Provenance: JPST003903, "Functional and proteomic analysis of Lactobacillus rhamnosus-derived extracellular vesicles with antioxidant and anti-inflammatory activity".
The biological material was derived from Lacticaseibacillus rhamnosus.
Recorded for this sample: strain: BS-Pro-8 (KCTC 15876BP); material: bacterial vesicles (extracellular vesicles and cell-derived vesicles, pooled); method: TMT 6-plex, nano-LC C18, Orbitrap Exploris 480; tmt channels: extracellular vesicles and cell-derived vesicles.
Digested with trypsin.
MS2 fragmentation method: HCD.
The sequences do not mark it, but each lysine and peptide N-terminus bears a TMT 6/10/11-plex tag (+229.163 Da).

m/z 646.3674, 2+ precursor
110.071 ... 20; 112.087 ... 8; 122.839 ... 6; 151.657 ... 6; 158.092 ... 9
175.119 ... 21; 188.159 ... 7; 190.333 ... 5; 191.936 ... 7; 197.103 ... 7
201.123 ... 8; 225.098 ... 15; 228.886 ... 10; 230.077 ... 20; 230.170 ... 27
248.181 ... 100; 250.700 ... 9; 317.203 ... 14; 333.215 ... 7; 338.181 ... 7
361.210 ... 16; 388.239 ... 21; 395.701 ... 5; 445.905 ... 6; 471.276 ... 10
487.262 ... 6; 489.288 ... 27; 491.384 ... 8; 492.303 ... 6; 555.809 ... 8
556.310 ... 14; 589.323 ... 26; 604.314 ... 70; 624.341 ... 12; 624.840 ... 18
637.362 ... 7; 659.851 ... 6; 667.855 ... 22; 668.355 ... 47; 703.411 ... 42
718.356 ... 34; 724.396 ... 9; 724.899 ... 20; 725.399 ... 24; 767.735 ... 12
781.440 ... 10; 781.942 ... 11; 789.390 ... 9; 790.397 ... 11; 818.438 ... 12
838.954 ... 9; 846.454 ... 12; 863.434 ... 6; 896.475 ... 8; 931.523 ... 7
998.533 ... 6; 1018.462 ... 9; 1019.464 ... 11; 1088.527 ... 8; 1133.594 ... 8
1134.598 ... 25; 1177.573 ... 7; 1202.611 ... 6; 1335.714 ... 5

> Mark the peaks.
175.119 -> y1 +R, 703.411 -> y7, 818.438 -> y8 +N[Deamidated], 931.523 -> y9 +L, 361.210 -> b1 +M, 589.323 -> b3 +LN[Deamidated], 846.454 -> b6 +SVA, 158.092 -> y1-NH3, 333.215 -> a1, 637.362 -> precursor-H2O++, 112.087 -> immonium R-NH3, 230.170 -> whole tag

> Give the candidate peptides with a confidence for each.
MLN[Deamidated]SVALTGR - 0.99

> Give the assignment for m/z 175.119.
m/z: 175.119 | Ion: y1 | Description: the last residue (R), charge 1+

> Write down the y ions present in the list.
y1, y7, y8 and y9.

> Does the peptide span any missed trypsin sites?
No, none.